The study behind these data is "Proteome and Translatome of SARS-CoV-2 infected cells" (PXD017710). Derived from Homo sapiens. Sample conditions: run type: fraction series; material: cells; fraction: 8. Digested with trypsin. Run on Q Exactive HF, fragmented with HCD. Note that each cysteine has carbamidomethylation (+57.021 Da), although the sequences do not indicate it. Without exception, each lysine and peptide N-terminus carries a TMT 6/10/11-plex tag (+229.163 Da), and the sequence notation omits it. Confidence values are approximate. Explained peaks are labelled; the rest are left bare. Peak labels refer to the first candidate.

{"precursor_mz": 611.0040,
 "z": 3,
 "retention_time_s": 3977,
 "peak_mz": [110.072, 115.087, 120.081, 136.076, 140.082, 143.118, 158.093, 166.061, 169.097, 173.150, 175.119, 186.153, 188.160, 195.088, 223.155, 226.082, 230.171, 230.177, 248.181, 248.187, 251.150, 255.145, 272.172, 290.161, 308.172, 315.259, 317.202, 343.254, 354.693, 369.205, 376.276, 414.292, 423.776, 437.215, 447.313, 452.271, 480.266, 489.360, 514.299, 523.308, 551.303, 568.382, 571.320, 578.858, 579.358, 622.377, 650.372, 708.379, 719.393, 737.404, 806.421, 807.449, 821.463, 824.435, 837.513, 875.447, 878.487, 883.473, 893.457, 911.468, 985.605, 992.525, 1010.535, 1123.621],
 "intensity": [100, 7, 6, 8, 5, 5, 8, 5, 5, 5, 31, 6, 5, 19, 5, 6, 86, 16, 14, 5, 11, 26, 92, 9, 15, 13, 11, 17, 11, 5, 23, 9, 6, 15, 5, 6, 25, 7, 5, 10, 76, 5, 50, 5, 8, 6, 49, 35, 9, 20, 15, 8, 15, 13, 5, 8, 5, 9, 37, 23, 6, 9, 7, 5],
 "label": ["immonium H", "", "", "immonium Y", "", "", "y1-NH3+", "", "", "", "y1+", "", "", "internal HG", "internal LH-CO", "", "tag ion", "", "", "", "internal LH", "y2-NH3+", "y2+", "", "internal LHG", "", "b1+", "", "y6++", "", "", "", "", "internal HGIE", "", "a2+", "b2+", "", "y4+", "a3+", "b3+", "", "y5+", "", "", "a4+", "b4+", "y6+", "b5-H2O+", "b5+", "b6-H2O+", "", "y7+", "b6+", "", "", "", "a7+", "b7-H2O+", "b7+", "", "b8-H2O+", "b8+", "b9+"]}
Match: SYAVSSSVLHGIEPR, almost certain, 99%
Molecular formula: C78[13C]4H132N21[15N]O25; Mass error: +3.4 ppm; Backbone bonds with an ion: 13 of 14; From protein: Serine/threonine-protein phosphatase 6 regulatory subunit 2 (PPP6R2, O75170); Position in protein: 297-311